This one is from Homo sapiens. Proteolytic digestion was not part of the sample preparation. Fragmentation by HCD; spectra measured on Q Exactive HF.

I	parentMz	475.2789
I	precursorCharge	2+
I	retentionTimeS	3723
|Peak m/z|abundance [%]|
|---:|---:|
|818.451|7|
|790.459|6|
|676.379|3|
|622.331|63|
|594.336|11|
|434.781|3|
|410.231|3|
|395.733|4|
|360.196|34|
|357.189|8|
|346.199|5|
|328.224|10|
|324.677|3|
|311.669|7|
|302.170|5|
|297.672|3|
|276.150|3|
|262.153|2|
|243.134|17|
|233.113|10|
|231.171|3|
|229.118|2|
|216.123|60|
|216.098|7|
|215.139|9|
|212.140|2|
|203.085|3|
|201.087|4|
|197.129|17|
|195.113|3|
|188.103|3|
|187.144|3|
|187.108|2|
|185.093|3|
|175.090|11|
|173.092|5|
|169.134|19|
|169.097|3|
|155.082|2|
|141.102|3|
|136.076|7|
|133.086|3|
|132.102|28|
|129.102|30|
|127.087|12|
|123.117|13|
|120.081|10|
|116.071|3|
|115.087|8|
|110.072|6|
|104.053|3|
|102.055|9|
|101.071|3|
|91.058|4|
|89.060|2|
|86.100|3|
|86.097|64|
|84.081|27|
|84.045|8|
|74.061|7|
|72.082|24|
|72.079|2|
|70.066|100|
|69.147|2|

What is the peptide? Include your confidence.
* AERPPAPVL [0.99]

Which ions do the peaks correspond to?
70.066 -> P immonium, 86.097 -> L/I immonium, 622.331 -> b6+, 360.196 -> b7++, 132.102 -> y1+, 72.082 -> V immonium, 169.134 -> internal PV-CO, 197.129 -> internal PV, 594.336 -> a6+, 328.224 -> y3+, 102.055 -> E immonium, 357.189 -> b3+, 84.045 -> E-H2O immonium, 818.451 -> b8+, 311.669 -> b6++, 790.459 -> a8+, 173.092 -> a2+, 201.087 -> b2+, 276.150 -> b5++, 231.171 -> y2+, 195.113 -> internal PP, 169.097 -> internal PA, 141.102 -> internal PA-CO

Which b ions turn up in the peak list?
b2, b3, b5, b6, b7 and b8.

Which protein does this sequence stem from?
Ubiquitin carboxyl-terminal hydrolase 42 (USP42, Q9H9J4), residues 896 to 904.

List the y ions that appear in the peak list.
y1, y2 and y3.